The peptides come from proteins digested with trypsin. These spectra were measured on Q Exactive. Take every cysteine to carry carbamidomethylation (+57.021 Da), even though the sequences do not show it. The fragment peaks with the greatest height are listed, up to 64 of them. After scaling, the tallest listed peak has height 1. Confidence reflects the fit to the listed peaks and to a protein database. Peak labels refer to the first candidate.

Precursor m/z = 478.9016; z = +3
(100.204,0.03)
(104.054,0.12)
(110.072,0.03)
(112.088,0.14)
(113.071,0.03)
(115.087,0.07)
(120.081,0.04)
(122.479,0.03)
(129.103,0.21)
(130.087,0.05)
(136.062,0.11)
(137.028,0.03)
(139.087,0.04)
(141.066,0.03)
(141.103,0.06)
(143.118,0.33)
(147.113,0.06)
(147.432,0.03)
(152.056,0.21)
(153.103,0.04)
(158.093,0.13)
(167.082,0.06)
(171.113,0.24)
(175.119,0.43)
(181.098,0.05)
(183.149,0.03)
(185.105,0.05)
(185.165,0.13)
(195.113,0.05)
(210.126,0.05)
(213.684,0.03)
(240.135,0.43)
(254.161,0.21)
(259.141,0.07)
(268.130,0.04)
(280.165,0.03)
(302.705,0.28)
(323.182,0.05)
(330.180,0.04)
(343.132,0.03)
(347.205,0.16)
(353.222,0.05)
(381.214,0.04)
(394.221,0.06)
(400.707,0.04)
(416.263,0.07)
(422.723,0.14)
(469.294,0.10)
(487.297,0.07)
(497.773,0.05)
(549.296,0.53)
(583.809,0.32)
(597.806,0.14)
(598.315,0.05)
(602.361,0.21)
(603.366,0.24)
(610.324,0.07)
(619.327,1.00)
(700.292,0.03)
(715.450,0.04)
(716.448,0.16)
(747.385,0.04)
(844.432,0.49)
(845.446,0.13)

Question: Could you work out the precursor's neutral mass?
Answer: Neutral mass = 3 × (m/z − 1.00728) = 1433.683 Da.

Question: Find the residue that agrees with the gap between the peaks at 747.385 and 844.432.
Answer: Gap 97.047: proline (P), residue mass 97.053.

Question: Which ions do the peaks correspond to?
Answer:
175.119,y1+
347.205,y3+
747.385,y7+
844.432,y8+
422.723,y8++
549.296,y10++
171.113,b2+
158.093,y1-NH3+
259.141,y2-NH3+
330.180,y3-NH3+
583.809,y11-H3PO4++
619.327,y12-H3PO4++
153.103,b2-H2O+
240.135,b3-H3PO4+
143.118,a2+
195.113,int(PP)
254.161,int(PR)
104.054,M immonium
112.088,R-NH3 immonium

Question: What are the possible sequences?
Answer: VAS[+79.9663]PRPPTAMATR [almost certain, 99%]

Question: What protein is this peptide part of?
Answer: Response regulator (rrg-1, V5IP58), residues 834 to 846.

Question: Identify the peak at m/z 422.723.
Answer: The peak at m/z 422.723 is the ion y8++, which here means the last 8 residues (PPTAMATR), charge 2+.